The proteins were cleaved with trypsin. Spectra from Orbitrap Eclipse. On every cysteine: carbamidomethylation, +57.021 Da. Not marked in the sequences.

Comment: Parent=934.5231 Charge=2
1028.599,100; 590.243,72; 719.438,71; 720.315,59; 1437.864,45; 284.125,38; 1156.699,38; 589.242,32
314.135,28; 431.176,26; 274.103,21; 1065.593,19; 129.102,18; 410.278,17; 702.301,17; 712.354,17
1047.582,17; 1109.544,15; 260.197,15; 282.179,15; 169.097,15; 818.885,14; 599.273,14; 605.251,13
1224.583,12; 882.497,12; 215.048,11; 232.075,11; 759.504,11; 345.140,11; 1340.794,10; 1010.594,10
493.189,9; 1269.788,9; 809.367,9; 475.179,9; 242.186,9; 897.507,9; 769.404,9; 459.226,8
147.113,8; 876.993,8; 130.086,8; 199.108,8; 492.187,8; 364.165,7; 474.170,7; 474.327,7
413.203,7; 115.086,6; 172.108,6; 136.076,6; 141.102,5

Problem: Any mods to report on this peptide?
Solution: Nope.

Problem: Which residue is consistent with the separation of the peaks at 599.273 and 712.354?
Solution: The spacing of 113.081 matches leucine or isoleucine (L/I), whose residue mass is 113.084.

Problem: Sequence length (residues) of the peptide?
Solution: The peptide has 18 residues.

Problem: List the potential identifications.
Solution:
- DSVEPAIKPGDATLTLIK (prob. 0.99)

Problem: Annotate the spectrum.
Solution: 147.113: y1; 260.197: y2; 474.327: y4; 759.504: y7; 1028.599: y10; 1156.699: y11; 1269.788: y12; 1340.794: y13; 1437.864: y14; 719.438: y14^2+; 431.176: b4; 599.273: b6; 712.354: b7; 1109.544: b11; 129.102: y1-18; 130.086: y1-17; 242.186: y2-18; 1010.594: y10-18; 284.125: b3-18; 141.102: internal-PA-28; 169.097: internal-PA; 282.179: internal-PAI; 345.140: internal-GDAT; 410.278: internal-PAIK; 413.203: internal-SVEP

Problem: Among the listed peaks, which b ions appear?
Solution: b4, b6, b7 and b11.

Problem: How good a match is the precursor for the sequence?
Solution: Against the calculated m/z of 934.5224, the error is +0.8 ppm.

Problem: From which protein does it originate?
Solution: Nuclear transport factor 2 domain-containing protein (KIW84_035797, A0A9D4Y338, Pisum sativum), residues 188 to 205.

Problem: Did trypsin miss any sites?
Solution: Zero missed sites.